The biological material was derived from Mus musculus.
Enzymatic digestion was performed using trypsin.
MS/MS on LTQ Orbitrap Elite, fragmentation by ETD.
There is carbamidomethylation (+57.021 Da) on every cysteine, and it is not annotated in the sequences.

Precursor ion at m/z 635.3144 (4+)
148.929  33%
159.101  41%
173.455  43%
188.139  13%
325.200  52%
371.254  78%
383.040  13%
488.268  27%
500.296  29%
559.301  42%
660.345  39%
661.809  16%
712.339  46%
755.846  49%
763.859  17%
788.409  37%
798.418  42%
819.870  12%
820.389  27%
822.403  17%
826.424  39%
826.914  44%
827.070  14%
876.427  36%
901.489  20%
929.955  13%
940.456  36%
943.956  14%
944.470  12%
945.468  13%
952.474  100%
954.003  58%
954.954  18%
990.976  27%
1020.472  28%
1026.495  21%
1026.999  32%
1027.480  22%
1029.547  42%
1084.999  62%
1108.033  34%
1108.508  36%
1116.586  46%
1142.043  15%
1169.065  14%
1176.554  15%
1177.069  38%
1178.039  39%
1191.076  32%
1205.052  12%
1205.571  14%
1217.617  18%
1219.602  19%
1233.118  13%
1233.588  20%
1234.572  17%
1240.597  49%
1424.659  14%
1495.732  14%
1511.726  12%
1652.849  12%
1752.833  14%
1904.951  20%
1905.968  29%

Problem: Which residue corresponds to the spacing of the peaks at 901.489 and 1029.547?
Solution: Gap of 128.058 observed, consistent with residue mass 128.059 for glutamine (Q).

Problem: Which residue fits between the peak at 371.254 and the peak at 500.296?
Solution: The observed gap, 129.042, agrees with the residue mass of glutamate (E), 129.043.

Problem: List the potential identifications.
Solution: {"LGHYATQLQSTYDRCPMELVR": 0.99}

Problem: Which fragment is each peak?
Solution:
159.101	z_1
188.139	c_2
325.200	c_3
371.254	z_3
488.268	c_4
500.296	z_4
559.301	c_5
660.345	c_6
661.809	z_10++
712.339	z_11++
755.846	z_12++
788.409	c_7
819.870	z_13++
826.424	c_14++
876.427	z_14++
901.489	c_8
940.456	z_15++
954.954	c_16++
990.976	z_16++
1020.472	c_17++
1026.495	z_17++
1026.999	z_17++ isotope
1029.547	c_9
1084.999	c_18++
1108.033	z_18++
1116.586	c_10
1176.554	z_19++
1191.076	c_20++
1205.052	z_20++
1217.617	c_11
1495.732	c_13